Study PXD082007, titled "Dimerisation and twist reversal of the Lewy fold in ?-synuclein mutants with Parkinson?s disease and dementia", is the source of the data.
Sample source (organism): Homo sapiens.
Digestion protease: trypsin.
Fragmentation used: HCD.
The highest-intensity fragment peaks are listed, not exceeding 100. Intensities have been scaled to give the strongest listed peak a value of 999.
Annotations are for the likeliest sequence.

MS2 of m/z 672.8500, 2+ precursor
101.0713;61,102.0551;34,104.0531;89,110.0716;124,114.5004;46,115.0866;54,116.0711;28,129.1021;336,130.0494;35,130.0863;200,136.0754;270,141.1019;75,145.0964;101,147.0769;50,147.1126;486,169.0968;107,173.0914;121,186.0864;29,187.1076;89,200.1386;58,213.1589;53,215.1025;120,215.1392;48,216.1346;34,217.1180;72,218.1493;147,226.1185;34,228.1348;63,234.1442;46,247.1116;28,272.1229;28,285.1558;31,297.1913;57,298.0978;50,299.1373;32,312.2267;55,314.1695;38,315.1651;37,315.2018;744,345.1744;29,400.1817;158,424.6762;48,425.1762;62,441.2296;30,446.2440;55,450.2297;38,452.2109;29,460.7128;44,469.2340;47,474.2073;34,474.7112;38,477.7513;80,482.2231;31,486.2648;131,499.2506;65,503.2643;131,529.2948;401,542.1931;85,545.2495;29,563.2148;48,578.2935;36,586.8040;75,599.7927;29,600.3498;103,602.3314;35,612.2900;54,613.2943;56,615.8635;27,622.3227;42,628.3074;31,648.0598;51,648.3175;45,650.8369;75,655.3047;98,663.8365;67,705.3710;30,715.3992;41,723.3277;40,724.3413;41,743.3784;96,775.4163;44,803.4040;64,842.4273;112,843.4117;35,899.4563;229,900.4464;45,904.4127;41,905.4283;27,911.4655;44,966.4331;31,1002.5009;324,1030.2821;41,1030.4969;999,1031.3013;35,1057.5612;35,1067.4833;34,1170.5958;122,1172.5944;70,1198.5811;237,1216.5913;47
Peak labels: 147.1126 is y1; 218.1493 is y2; 315.2018 is y3; 446.2440 is y4; 503.2643 is y5; 602.3314 is y6; 1057.5612 is y10; 529.2948 is y10++; 1172.5944 is y11; 586.8040 is y11++; 622.3227 is y12++; 173.0914 is b2; 743.3784 is b7; 842.4273 is b8; 899.4563 is b9; 450.2297 is b9++; 1030.4969 is b10; 1198.5811 is b12; 599.7927 is b12++; 129.1021 is y1-H2O; 130.0863 is y1-NH3; 200.1386 is y2-H2O; 297.1913 is y3-H2O; 578.2935 is y11-NH3++; 441.2296 is b9-H2O++; 145.0964 is a2; 1002.5009 is a10; 1170.5958 is a12; 663.8365 is precursor-H2O++; 141.1019 is internal PA-CO; 169.0968 is internal PA; 213.1589 is internal LV; 102.0551 is Imm-E; 104.0531 is Imm-M
Best hit: TADGERLVGMPAK
P(correct): 99%
Other possibilities: none in contention
Mass error: -1.0 ppm
Explained intensity: 61%
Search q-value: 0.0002
Protein match: Stress-70 protein, mitochondrial (HSPA9, P38646)
Residues: 94-106
Taxon: Homo sapiens
Peptide ends: one end was not made by the enzyme
Order not shown by the fragments: G4-L7